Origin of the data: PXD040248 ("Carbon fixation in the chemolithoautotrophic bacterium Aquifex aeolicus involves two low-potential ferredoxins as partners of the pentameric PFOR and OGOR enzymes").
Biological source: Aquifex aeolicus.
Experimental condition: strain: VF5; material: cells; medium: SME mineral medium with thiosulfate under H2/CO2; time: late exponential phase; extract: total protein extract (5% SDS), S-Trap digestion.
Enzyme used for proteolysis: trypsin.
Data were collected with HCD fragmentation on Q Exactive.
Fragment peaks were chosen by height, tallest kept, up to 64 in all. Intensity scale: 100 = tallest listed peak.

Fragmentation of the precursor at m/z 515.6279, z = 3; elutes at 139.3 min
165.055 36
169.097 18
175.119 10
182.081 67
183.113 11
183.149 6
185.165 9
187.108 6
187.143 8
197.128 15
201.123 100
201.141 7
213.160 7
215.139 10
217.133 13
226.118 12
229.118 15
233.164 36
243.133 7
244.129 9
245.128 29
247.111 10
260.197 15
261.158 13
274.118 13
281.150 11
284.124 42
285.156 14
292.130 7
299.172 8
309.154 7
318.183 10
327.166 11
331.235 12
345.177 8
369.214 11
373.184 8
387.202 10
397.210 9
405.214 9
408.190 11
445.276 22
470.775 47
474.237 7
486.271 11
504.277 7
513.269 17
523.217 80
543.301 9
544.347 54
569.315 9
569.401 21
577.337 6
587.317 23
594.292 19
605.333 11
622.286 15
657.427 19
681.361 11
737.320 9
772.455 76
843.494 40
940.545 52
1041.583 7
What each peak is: 260.20: y2 +LK, 331.24: y3 +A, 445.28: y4 +N, 544.35: y5 +V, 657.43: y6 +I, 772.46: y7 +D, 843.49: y8 +A, 940.55: y9 +P, 470.78: y9^2, 1041.58: y10 +T, 261.16: b2 +LF, 318.18: b3 +G, 405.21: b4 +S, 504.28: b5 +V, 605.33: b6 +T, 387.20: b4-H2O, 486.27: b5-H2O, 587.32: b6-H2O, 233.16: a2, 577.34: a6, 226.12: internal GSV-H2O, 244.13: internal GSV, 274.12: internal FGS-H2O, 284.12: internal PAD, 285.16: internal VNA, 292.13: internal FGS, 299.17: internal NAL, 345.18: internal GSVT, 369.21: internal VTPA, 397.21: internal PADI
Suggested sequence: LFGSVTPADIVNALK
How sure: high
Next best: none in contention
Modifications: none | Precursor mass error: +0.6 ppm | Explained intensity: 49% | Backbone bonds with an ion: 12 of 14 | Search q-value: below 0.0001 | Species: Aquifex aeolicus | Measured neutral mass: 1543.862 Da | Order taken from the database: L1-F2, L14-K15